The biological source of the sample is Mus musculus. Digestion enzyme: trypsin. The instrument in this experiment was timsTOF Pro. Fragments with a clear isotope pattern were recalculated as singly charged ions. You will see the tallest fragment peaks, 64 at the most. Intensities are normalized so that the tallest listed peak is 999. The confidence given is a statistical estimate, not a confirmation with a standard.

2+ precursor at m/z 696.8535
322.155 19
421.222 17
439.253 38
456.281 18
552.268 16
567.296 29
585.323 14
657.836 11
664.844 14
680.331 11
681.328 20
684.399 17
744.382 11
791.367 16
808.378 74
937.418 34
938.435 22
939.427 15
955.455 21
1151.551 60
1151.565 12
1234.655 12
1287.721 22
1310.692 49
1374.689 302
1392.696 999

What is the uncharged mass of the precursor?
Neutral mass = 2 × (m/z − 1.00728) = 1391.692 Da.

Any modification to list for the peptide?
Yes - hydroxyisobutyrylation on K3 and oxidation on M9.

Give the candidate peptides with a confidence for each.
QLK(hib)EQQMVM(ox)R
Conf.: fairly confident, 90%

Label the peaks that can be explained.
[(322.155, "y2"), (421.222, "y3"), (439.253, "b3-NH3"), (456.281, "b3"), (552.268, "y4"), (585.323, "b4"), (744.382, "y6-CH4SO"), (808.378, "y6"), (937.418, "y7"), (955.455, "b7-NH3"), (1151.551, "y8"), (1392.696, "prec")]